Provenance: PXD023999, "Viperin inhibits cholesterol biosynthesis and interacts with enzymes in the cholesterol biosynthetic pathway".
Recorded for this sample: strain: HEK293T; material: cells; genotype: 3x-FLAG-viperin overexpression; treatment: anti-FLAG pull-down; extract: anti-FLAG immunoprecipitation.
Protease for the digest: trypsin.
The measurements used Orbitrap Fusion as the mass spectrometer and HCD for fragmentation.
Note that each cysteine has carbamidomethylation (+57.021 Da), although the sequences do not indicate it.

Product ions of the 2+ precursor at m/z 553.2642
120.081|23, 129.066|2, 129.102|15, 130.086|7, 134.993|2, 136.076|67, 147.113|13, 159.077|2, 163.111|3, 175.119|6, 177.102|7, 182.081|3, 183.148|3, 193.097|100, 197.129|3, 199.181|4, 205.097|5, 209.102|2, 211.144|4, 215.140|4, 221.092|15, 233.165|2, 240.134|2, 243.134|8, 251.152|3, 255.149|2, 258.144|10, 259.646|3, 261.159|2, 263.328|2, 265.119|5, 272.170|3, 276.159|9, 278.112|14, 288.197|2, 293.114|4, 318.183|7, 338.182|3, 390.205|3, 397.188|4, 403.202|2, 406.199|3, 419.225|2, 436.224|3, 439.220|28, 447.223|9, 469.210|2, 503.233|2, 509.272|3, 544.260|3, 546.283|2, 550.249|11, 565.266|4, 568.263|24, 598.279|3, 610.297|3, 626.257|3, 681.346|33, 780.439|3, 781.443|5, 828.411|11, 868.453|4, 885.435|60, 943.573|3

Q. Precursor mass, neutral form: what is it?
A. 1104.514 Da [(m/z − 1.00728) × 2].

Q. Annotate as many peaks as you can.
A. {"147.113": "y1 +K", "276.159": "y2 +E", "439.220": "y3 +Y", "568.263": "y4 +E", "681.346": "y5 +I", "828.411": "y6 +F", "885.435": "y7 +G", "221.092": "b2 +GY", "278.112": "b3 +G", "129.102": "y1-H2O", "130.086": "y1-NH3", "258.144": "y2-H2O", "550.249": "y4-H2O", "406.199": "y6-NH3²⁺", "193.097": "a2", "544.260": "precursor-H2O²⁺", "177.102": "int. GF-CO", "205.097": "int. GF", "215.140": "int. IE-CO", "233.165": "int. FI-CO", "243.134": "int. IE", "261.159": "int. FI", "265.119": "int. EY-CO", "293.114": "int. EY", "318.183": "int. GFI", "390.205": "int. FIE", "447.223": "int. GFIE", "120.081": "imm. F", "136.076": "imm. Y"}

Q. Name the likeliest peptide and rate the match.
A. GYGFIEYEK
Reliability: 0.99
Alternative assignments: none

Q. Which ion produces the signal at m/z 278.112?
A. The peak at m/z 278.112 comes from b3, that is, the first 3 residues (GYG), charge 1+.

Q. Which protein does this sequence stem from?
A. Poly(U)-binding-splicing factor PUF60 (PUF60, Q9UHX1), residues 268 to 276.

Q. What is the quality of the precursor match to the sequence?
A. Compared with the calculated m/z (553.2637), the error amounts to +1.0 ppm.

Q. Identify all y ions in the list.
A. y1, y2, y3, y4, y5, y6 and y7.